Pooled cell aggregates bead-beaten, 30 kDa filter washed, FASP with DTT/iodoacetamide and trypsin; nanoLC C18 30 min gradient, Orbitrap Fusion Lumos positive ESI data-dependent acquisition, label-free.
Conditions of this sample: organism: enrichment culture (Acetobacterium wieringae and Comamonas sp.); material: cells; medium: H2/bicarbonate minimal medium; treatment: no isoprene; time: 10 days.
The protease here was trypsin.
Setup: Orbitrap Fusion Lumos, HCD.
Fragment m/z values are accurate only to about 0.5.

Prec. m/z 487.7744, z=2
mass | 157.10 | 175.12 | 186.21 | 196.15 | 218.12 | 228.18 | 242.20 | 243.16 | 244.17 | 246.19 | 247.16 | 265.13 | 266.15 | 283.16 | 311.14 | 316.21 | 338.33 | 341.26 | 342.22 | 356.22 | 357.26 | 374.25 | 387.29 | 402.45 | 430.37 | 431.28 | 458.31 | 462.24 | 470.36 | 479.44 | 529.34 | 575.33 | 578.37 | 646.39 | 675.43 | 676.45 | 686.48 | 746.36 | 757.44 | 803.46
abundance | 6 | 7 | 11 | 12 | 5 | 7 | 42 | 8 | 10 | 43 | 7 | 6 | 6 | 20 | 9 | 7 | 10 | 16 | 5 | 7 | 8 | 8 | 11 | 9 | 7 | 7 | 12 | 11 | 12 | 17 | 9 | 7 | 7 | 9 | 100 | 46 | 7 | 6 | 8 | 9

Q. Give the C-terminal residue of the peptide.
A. It is lysine (K).

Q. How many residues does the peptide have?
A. 10 amino acid residues.

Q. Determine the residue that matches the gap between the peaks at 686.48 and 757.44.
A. That is a gap of 70.96, so it matches alanine (A) (residue mass 71.04).

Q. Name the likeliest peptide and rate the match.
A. NGKPFAAAAK
ID confidence: near certain, 99%
Competing matches: none

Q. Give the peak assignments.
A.
218.12	y2
283.16	b3-NH3
338.33	y7^2
402.45	y8^2
431.28	y5
578.37	y6
675.43	y7
676.45	y7+i
686.48	b7
757.44	b8
803.46	y8

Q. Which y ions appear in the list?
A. y2, y5, y6, y7 and y8.